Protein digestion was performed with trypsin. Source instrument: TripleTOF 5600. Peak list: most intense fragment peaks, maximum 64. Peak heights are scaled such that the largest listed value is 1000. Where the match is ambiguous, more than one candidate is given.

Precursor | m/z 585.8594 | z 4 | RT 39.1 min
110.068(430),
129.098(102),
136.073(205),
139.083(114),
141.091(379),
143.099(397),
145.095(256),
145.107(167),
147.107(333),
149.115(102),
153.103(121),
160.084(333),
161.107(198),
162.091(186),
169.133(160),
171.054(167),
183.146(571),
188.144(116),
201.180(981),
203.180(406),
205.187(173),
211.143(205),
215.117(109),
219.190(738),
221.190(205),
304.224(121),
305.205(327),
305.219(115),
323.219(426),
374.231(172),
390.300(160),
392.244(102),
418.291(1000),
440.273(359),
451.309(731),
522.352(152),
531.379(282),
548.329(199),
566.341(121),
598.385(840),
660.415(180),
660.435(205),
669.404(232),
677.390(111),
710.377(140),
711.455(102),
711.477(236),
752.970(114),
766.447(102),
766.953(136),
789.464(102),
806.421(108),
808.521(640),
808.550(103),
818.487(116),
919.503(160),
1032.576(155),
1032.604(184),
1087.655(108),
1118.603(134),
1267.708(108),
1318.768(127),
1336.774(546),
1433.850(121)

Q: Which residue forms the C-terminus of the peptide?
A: K, lysine.

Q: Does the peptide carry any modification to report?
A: Yes, it bears an iTRAQ 8-plex tag on the N-terminus, an iTRAQ 8-plex tag on K5 and an iTRAQ 8-plex tag on K12.

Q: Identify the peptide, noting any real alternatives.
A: (+304.21)-LLEEK(+304.21)DPVPLFK(+304.21), probability 99%

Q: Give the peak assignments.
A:
- a1, 390.300
- b1, 418.291
- y1, 451.309
- b2, 531.379
- y2, 598.385
- b3, 660.415
- y3, 711.477
- b8²⁺, 766.953
- b4, 789.464
- int EEK(+304.21)D, 806.421
- y4, 808.521
- b6-H2O, 1318.768
- b6, 1336.774
- b7, 1433.850

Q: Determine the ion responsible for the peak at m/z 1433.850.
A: The signal at m/z 1433.850 corresponds to b7, namely the first 7 residues (LLEEKDP), charge 1+.

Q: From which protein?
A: Large ribosomal subunit protein bL28m (Mrpl28, Q9D1B9), residues 217 to 228.

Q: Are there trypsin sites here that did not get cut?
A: No cut occurred after K5, so the count is 1.